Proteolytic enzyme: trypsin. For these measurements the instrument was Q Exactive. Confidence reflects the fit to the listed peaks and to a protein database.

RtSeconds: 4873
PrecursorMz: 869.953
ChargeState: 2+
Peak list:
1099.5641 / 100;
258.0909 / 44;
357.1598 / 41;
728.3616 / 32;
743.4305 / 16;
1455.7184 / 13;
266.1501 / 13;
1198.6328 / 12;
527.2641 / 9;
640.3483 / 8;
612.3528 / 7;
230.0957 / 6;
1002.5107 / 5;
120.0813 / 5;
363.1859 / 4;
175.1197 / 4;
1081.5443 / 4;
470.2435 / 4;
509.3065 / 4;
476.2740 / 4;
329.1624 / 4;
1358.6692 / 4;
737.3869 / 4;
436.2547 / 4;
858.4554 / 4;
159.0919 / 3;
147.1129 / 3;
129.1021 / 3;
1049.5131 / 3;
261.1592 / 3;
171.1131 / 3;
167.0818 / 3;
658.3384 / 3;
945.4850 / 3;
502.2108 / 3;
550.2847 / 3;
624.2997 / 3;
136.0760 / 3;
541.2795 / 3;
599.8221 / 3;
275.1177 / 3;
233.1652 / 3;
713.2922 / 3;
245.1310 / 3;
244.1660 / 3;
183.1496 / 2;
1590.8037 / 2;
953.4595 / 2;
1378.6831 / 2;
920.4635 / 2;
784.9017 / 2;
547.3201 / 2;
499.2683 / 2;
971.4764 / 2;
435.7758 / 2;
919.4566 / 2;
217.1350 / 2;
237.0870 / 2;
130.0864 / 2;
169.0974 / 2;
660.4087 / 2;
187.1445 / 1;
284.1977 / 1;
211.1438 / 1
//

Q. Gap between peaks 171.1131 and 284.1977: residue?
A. The gap is 113.0846, which matches leucine or isoleucine (L/I), residue mass 113.0841.

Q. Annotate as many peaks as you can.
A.
y1-H2O	129.1021
y1-NH3	130.0864
y1	147.1129
b2	171.1131
int. IP-CO	183.1496
int. IP	211.1438
int. PC(cam)-CO	230.0957
int. PC(cam)	258.0909
b3	284.1977
int. PC(cam)V	357.1598
y3	363.1859
int. IPC(cam)V	470.2435
y4	476.2740
b5	541.2795
y11^2	550.2847
y12^2	599.8221
a6	612.3528
b6	640.3483
y14^2	728.3616
y7	743.4305
y15^2	784.9017
y8	858.4554
y9	945.4850
y10	1002.5107
y11-H2O	1081.5443
y11	1099.5641
y12	1198.6328
y13	1358.6692
y14	1455.7184

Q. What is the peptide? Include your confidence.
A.
* LGIPC(cam)VPGSDGPILSEK (prob. 99%)

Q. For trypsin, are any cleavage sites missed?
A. No missed sites.